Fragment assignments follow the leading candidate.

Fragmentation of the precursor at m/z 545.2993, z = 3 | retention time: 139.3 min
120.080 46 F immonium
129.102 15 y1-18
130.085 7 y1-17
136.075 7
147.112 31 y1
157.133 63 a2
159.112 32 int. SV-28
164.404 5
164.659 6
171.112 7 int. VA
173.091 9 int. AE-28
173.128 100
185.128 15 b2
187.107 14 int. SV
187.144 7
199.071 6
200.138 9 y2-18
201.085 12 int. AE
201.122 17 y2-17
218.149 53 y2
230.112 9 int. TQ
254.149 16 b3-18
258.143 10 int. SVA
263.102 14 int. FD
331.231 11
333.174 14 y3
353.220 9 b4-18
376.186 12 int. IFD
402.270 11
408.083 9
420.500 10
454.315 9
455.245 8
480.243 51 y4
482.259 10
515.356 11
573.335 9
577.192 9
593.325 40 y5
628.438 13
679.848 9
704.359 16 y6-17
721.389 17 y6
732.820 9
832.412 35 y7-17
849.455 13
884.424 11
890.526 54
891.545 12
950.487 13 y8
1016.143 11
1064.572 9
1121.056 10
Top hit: ALSVAELTQQIFDAK
Conf.: very strong
Lower-ranked matches: none
Modified residues: none
Calculated mass: 1632.8723 Da
Precursor error: +2.3 ppm
Intensity explained: 61%
Bonds covered: 8 of 14
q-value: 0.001
Order not shown by the fragments: A1-L2, S3-L7, T8-Q9

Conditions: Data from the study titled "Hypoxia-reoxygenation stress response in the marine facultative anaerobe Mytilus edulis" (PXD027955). The sample was prepared from Mytilus edulis. Sample details: material: digestive gland mitochondria; extract: phosphoprotein enrichment; treatment: hypoxia-reoxygenation (10 min anoxia, 15 min reoxygenation). The peptides result from digestion with trypsin. What were the spectra measured on? Q Exactive.